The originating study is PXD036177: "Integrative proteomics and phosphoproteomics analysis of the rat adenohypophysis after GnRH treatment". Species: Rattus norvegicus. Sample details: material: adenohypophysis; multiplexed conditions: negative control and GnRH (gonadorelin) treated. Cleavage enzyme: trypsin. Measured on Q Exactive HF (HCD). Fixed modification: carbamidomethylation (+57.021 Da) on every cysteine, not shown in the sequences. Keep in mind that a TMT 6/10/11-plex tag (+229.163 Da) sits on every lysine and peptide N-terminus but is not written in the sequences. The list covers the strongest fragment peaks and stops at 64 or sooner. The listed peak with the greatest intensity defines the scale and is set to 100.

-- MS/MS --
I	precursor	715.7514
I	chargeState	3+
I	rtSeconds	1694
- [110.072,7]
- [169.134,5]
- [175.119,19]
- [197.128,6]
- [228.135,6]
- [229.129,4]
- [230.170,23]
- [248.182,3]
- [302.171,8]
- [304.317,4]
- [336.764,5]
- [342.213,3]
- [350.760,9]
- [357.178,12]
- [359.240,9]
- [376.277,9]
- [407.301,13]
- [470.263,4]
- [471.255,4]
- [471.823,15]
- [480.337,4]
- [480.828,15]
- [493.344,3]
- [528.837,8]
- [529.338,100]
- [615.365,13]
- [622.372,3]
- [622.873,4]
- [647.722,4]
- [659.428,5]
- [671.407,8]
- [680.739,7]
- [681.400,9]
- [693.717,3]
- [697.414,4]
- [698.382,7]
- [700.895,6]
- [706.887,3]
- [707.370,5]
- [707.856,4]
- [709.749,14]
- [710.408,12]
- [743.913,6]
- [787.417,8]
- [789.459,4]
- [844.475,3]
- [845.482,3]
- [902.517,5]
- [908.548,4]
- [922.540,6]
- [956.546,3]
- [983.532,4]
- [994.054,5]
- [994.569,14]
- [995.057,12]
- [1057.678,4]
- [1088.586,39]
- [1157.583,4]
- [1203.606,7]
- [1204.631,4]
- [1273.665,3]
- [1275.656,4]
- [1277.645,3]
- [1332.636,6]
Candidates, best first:
  KIIEN(deam)GENEKPVS, almost certain
Precursor error: +1.2 ppm | Share of listed intensity explained: 49% | Bond coverage: 7 of 12 | Organism: Rattus norvegicus
Peak labels:
y3 +PVS: 302.171
y4 +K: 659.428
y6 +NE: 902.517
y8 +GE: 1088.586
y9 +N(deam): 1203.606
y10 +E: 1332.636
b2^2+ +KI: 350.760
b3^2+ +I: 407.301
b4^2+ +E: 471.823
b5 +N(deam): 1057.678
b5^2+: 529.338
b7^2+ +GE: 622.372
b9^2+ +NE: 743.913
b10^2+ +K: 922.540
precursor-H2O^3+: 709.749
int PV-CO: 169.134
int PV: 197.128
cleaved tag: 230.170
b7^2+ iso1: 622.873